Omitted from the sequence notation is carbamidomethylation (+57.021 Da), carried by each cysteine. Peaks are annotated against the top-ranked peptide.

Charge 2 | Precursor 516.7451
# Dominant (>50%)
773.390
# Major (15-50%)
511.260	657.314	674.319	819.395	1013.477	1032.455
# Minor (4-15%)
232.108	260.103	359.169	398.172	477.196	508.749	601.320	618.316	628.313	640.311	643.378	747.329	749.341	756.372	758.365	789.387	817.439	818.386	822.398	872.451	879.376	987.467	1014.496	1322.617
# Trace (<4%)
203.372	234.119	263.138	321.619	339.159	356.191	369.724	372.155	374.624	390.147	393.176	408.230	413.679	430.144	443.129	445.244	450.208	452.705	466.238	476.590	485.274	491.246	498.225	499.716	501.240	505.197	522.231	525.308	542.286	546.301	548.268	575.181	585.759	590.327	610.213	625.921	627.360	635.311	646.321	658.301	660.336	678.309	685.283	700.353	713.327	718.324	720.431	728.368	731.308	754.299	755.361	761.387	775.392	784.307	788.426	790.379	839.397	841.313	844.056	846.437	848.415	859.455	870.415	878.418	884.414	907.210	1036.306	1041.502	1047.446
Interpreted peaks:
773.390: y6
674.319: y5
511.260: y4
872.451: y7
749.341: b6
232.108: a2
260.103: b2
359.169: b3
398.172: y3
522.231: b4
356.191: LNQ internal
635.311: b5
ID: CVVYLNQH - very strong, 98%
Mods: only the fixed ones | Error: -9.9 ppm | Matched intensity: 37% | Protein match: 26S proteasome regulatory subunit RPN2 (PDIGIT_LOCUS9031, A0A9W4XLF8) | Protein positions: 312-319 | Cleavage: one end was not made by the enzyme | Residues the ladder does not order: Q7-H8

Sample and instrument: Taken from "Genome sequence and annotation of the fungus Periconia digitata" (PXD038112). The sample was sourced from Periconia digitata. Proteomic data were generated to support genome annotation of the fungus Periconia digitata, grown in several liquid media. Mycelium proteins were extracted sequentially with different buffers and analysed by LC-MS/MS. The protease here was trypsin. The peptides were measured on timsTOF Pro.